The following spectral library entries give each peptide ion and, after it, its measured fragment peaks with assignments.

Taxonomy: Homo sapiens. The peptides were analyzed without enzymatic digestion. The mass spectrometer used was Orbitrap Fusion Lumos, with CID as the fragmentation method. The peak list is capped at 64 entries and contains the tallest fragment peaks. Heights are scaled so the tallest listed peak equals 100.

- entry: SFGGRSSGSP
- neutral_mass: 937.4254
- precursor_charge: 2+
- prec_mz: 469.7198
#ProductMz,RA (%),assignment
144.081,1.4,
151.077,11.4,
157.325,1.3,
160.827,1.2,
164.990,1.4,
178.255,78.1,
178.264,7.4,
203.101,1.3,y2+
207.112,49.0,a2+
213.033,1.5,
235.107,22.7,b2+
284.061,1.5,
303.568,1.7,
306.670,5.4,
337.808,1.5,
340.115,1.6,
342.394,1.5,
343.664,3.1,y8-H2O++
352.669,5.8,y8++
370.208,8.9,
394.177,5.6,
397.207,2.7,
403.181,6.5,b9-H2O++
408.181,1.6,
411.192,1.8,
412.188,10.3,b9++
425.854,1.7,
426.510,2.1,
430.873,2.3,
442.106,4.5,
445.225,2.2,
451.232,2.1,
451.708,7.9,
451.936,1.7,
453.001,1.9,
459.908,1.5,
477.775,1.7,
483.834,1.6,
499.226,2.7,
517.234,11.1,
592.283,2.1,b6+
595.329,2.4,
612.334,8.5,
621.286,2.0,
630.288,2.2,y7-NH3+
647.308,3.5,y7+
664.300,4.7,
673.316,1.7,
679.315,6.5,b7+
686.321,34.3,y8-H2O+
704.332,81.6,y8+
704.401,3.0,
718.439,1.8,
723.366,1.7,
736.336,6.5,b8+
741.377,6.8,
791.443,2.0,
793.345,7.1,
805.358,11.1,b9-H2O+
823.368,100.0,b9+
831.779,1.8,
Probability correct: 0.99

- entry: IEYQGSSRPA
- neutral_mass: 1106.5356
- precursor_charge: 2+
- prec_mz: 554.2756
#ProductMz,RA (%),assignment
151.049,1.7,
151.058,1.9,
151.067,5.3,
151.077,22.1,
151.087,3.2,
151.096,1.8,
151.105,1.7,
151.114,1.7,
151.123,1.7,
162.787,1.7,
166.785,1.6,
168.520,1.8,
172.480,1.5,
178.256,100.0,
178.899,1.7,
189.956,1.8,
196.882,2.0,
201.793,1.7,
212.334,2.0,
243.133,3.9,b2+
262.048,2.1,
270.205,1.9,
292.128,2.9,
292.426,2.0,
364.617,2.0,
386.610,2.3,
430.239,3.1,y4+
433.210,12.1,y8++
496.291,7.0,
504.734,4.1,
517.268,2.1,y5+
534.254,2.6,b4+
536.226,3.0,
536.709,4.1,
574.295,12.1,y6+
702.355,3.7,y7+
865.416,13.7,y8+
921.445,13.1,b8+
943.391,3.1,
Probability correct: 0.99